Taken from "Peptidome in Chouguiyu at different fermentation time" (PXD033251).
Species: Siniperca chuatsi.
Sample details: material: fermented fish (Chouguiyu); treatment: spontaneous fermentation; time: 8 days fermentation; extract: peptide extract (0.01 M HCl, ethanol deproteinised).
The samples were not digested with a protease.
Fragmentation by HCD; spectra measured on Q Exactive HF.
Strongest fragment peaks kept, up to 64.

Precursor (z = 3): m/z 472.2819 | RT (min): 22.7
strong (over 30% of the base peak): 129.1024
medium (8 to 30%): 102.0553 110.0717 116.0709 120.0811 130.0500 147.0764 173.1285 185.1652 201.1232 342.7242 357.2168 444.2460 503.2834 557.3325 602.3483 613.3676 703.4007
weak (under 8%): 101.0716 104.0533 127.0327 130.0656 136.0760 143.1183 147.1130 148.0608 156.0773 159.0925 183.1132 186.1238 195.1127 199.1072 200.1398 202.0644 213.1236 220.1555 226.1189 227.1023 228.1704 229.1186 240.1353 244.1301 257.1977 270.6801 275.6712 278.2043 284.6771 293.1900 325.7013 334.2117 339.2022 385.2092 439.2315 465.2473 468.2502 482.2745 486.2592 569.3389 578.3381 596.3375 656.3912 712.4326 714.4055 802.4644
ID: KKNLEVTVKDLQ [almost certain, 99%]
Formula: C62H111N17O20 | Theoretical neutral mass: 1413.8191 Da | Precursor error: +3.3 ppm | Explained intensity: 57% | Cleavages seen: 8 of 11 | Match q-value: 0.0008 | Precursor neutral mass: 1413.824 Da
Fragment ions: immonium Q (101.0716), immonium E (102.0553), b2²⁺ (129.1024), y1-NH3 (130.0500), y1 (147.0764), int. VT-CO (173.1285), int. VT-H2O (183.1132), b3²⁺ (186.1238), int. VT (201.1232), int. VK (228.1704), int. EV (229.1186), int. KD (244.1301), b2 (257.1977), int. TVKD (444.2460), y4-NH3 (486.2592), y4 (503.2834), b10-H2O²⁺ (569.3389), b10²⁺ (578.3381), b5-NH3 (596.3375), y5 (602.3483), b5 (613.3676), y6 (703.4007), b6 (712.4326), y7 (802.4644)